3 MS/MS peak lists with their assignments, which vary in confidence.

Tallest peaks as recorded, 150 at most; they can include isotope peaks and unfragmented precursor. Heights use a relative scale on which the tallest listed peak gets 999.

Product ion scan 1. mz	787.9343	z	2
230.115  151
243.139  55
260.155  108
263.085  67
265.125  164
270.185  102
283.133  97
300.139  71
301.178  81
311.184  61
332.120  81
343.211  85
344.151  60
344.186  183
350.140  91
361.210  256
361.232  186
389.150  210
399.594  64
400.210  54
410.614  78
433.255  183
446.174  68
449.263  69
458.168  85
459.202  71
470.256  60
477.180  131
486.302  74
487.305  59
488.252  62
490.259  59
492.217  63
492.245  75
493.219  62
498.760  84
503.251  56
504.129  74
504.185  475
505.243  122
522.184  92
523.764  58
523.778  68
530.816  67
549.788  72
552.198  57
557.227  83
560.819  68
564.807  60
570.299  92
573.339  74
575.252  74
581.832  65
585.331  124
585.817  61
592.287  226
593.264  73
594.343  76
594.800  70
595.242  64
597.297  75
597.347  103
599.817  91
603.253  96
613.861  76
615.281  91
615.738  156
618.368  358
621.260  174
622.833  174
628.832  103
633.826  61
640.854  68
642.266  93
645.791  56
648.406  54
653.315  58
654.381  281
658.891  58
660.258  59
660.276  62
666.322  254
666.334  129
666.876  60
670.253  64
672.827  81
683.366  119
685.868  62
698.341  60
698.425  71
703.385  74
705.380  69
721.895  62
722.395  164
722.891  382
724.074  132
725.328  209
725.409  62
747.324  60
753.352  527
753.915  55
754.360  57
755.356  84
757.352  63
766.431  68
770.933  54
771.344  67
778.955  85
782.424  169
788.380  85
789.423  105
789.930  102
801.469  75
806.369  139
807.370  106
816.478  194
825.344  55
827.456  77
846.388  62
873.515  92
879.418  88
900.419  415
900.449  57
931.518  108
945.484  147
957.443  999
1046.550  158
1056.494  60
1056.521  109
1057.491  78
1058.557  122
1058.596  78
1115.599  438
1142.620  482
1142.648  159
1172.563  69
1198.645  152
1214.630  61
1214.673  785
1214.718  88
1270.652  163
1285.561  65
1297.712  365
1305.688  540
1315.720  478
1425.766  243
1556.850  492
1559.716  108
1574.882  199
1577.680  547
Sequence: GIVYGKPTNQGVTQL
Posterior probability: 0.99
Other contenders: none close
Mods: none
Bond coverage: 9 of 14
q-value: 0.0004
Precursor neutral mass: 1573.854 Da
Peptide ends: one end was not made by the enzyme
Order not shown by the fragments: G1-V3, G5-K6, P7-T8, N9-Q10
Labelled peaks: 1214.673 is b12, 1305.688 is y12, 1142.620 is y11, 1315.720 is b13, 1115.599 is b11, 1297.712 is b13-H2O, 618.368 is b6, 361.210 is y3, 1425.766 is b14-H2O, 1574.882 is precursor, 816.478 is b8, 344.186 is y3-NH3, 433.255 is b4, 722.395 is b14(2+), 1058.557 is b10, 260.155 is y2, 270.185 is b3, 549.788 is b11-NH3(2+), 243.139 is y2-NH3

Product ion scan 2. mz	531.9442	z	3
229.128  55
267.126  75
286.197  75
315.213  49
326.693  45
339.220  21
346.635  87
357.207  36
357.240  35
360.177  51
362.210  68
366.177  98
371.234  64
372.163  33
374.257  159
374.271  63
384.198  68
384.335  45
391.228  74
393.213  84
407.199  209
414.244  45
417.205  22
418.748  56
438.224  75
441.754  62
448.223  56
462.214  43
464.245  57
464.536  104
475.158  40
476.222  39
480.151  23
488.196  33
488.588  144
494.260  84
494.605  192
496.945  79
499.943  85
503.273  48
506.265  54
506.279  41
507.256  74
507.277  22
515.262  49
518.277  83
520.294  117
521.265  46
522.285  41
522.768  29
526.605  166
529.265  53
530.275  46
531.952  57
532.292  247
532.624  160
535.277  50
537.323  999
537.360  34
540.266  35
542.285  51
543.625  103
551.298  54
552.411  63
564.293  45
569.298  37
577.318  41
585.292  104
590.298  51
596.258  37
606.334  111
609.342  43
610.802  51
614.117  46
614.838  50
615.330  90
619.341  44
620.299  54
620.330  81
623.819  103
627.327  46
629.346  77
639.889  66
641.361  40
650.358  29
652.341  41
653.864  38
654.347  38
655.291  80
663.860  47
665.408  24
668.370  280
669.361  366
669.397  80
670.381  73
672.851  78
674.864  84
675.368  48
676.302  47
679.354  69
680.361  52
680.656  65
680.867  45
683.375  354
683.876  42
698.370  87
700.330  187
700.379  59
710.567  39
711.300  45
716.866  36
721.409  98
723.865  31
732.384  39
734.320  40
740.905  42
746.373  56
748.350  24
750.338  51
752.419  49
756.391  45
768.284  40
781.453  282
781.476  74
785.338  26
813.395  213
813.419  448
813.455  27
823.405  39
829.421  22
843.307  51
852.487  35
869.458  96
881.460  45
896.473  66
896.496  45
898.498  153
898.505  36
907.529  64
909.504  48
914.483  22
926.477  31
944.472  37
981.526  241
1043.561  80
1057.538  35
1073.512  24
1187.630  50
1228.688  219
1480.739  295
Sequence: IDHK(+57.02)FDLMYAKR
Posterior probability: 0.70
Other contenders: none close
Precursor neutral mass: 1592.811 Da
Labelled peaks: 537.323 is y4, 683.375 is y10(2+), 1480.739 is y11, 781.453 is y6, 668.370 is y5, 1228.688 is y9, 813.395 is b6, 407.199 is b6(2+), 374.257 is y3, 520.294 is y4-NH3, 606.334 is y9-NH3(2+), 366.177 is b3, 698.370 is b5, 674.864 is y10-NH3(2+), 1043.561 is y8, 391.228 is y6(2+), 896.473 is y7, 531.952 is precursor(3+), 448.223 is internal K(+57.02)FD, 551.298 is b4, 529.265 is b8(2+), 610.802 is b9(2+), 614.838 is y9(2+), 675.368 is y10-NH3(2+) M+1, 683.876 is y10(2+) M+1, 522.285 is y8(2+), 1057.538 is b8, 926.477 is b7

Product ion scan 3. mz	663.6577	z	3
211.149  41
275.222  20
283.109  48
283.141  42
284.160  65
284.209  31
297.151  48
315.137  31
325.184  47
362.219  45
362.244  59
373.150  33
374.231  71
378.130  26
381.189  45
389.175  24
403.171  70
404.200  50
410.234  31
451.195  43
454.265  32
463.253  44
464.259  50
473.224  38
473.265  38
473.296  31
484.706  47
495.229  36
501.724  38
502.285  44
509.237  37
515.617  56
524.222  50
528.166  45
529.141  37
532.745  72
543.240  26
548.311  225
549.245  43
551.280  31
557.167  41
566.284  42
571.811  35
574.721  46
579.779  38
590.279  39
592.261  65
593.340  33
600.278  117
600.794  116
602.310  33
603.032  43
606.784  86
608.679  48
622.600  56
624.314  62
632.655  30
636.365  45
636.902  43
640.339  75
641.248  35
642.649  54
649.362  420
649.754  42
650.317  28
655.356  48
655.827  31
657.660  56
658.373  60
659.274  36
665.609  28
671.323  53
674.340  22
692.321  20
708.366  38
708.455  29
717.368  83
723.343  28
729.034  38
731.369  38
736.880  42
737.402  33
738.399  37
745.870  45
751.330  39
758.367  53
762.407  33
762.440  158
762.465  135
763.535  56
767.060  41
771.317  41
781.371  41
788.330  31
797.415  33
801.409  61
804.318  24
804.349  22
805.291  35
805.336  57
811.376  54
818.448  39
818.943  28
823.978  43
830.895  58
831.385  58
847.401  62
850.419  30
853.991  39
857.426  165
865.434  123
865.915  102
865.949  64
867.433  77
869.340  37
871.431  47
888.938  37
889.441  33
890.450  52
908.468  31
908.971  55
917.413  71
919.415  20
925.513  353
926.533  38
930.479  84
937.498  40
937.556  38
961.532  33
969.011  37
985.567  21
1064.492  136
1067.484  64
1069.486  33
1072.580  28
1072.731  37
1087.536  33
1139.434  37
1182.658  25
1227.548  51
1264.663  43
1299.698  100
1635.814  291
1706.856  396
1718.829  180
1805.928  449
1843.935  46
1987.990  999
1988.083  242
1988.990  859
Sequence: MKEGQN(+0.98)DIFYITGESKK
Posterior probability: 0.95
Other contenders: none close
Mods: deamidation on N6
Bond coverage: 9 of 16
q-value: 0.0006
Precursor neutral mass: 1987.951 Da
Order not shown by the fragments: M1-K2, E3-Q5, N6-D7, G13-E14, S15-K17
Labelled peaks: 1988.990 is precursor, 649.362 is y6, 925.513 is y8, 548.311 is y5, 762.440 is y7, 1064.492 is b9, 865.434 is y15(2+), 532.745 is b9(2+), 917.413 is b8, 362.244 is y3, 657.660 is precursor-H2O(3+), 1227.548 is b10, 325.184 is y6(2+), 463.253 is y8(2+), 708.366 is y12(2+), 593.340 is y10(2+), 315.137 is internal EGQ, 1072.580 is y9, 804.318 is b7

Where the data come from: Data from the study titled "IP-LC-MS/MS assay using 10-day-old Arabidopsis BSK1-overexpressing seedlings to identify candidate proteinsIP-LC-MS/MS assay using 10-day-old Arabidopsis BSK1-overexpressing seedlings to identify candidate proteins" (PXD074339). The sample was sourced from Arabidopsis thaliana. Experimental condition: material: seedlings; time: 10 days; extract: anti-GFP immunoprecipitation. The peptides come from proteins digested with trypsin. Fragmentation: CID; instrument: timsTOF Pro.